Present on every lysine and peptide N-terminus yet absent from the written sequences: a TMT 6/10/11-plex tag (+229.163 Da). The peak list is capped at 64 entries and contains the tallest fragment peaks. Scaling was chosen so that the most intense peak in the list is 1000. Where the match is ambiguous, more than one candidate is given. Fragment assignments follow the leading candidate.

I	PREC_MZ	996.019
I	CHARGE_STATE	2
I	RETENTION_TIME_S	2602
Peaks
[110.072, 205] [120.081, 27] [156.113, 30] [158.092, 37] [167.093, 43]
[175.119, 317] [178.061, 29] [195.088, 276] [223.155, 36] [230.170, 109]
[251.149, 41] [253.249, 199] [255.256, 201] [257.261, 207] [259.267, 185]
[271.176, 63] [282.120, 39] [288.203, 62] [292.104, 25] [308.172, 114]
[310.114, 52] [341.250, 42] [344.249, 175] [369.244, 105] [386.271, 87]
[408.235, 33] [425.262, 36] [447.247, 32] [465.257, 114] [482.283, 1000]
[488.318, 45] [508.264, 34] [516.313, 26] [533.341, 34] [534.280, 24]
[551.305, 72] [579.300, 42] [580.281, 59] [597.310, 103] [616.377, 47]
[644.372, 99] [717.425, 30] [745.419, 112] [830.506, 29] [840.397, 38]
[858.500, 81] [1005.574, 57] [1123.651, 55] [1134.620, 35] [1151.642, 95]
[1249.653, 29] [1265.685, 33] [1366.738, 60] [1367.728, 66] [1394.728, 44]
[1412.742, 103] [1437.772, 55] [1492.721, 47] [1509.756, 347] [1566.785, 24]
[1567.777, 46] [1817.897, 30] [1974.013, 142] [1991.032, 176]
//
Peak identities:
m/z 175.119: y1 +R
m/z 288.203: y2 +I
m/z 425.262: y3 +H
m/z 482.283: y4 +G
m/z 597.310: y5 +N(deam)
m/z 840.397: y7 +NE
m/z 386.271: b1 +R
m/z 533.341: b2 +F
m/z 1151.642: b7
m/z 1265.685: b8 +N
m/z 1394.728: b9 +E
m/z 1509.756: b10 +N(deam)
m/z 1566.785: b11 +G
m/z 158.092: y1-NH3
m/z 271.176: y2-NH3
m/z 408.235: y3-NH3
m/z 465.257: y4-NH3
m/z 580.281: y5-NH3
m/z 516.313: b2-NH3
m/z 644.372: b3-NH3
m/z 745.419: b4-NH3
m/z 858.500: b5-NH3
m/z 1005.574: b6-NH3
m/z 1134.620: b7-NH3
m/z 1492.721: b10-NH3
m/z 1123.651: a7
m/z 1366.738: a9
m/z 1991.032: precursor
m/z 167.093: int. GH-CO
m/z 195.088: int. GH
m/z 223.155: int. HI-CO
m/z 251.149: int. HI
m/z 308.172: int. GHI
m/z 310.114: int. N(deam)GH
m/z 110.072: H immonium
m/z 120.081: F immonium
m/z 230.170: tag ion
m/z 1567.777: b11 iso1
Possible peptides:
#1 RFQTLFENEN(deam)GHIR (0.99)
PTMs: deamidation on N10 | Monoisotopic mass: 1990.0224 Da | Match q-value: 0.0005

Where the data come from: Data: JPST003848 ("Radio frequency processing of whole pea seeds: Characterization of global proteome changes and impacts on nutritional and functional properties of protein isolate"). The sample was prepared from Lathyrus oleraceus subsp. oleraceus. Protein isolate from pea seeds, TMT labelling, fractionation into 8 fractions per plex, LC-MS/MS on Q Exactive. The sample was digested using trypsin. Recorded on Q Exactive.